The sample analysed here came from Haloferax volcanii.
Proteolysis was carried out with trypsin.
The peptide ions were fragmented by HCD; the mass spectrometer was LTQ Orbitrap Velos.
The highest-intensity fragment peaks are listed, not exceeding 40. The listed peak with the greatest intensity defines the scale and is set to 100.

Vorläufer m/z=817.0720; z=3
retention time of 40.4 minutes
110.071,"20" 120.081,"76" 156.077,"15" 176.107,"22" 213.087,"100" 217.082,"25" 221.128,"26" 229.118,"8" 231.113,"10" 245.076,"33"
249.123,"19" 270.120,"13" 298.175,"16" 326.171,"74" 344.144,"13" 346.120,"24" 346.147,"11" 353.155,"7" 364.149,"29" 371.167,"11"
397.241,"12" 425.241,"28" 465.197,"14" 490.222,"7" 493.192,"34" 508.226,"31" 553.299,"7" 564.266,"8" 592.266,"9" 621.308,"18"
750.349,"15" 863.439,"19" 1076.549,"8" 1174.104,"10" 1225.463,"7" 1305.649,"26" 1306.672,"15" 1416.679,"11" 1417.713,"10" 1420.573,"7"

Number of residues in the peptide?
Its length is 22 residues.

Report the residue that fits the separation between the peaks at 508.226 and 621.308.
That is a gap of 113.082, so it matches leucine or isoleucine (L/I) (residue mass 113.084).

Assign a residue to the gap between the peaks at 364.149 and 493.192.
The residue matching the gap of 129.043 is glutamate (E), residue mass 129.043.

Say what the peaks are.
213.087 internal PD, 120.081 imm(F), 326.171 internal EVP, 493.192 b4, 245.076 internal DE, 508.226 y4, 364.149 b3, 425.241 internal VPDI, 221.128 a2, 1305.649 y12, 217.082 internal TD, 110.071 imm(H), 863.439 y7, 249.123 b2, 621.308 y5, 750.349 y6, 156.077 y1, 465.197 a4, 270.120 y2, 344.144 internal DEV, 371.167 y3, 1416.679 y13-NH3, 231.113 b2-H2O, 592.266 b5, 229.118 internal EV, 1076.549 y9, 564.266 a5, 553.299 internal PDIVQ, 353.155 y3-H2O

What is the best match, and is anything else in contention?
{"FTDEVPDIVQSAANVIELHTNH": "99%"}

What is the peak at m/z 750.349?
The identity of the m/z 750.349 peak is y6: the last 6 residues (ELHTNH), charge 1+.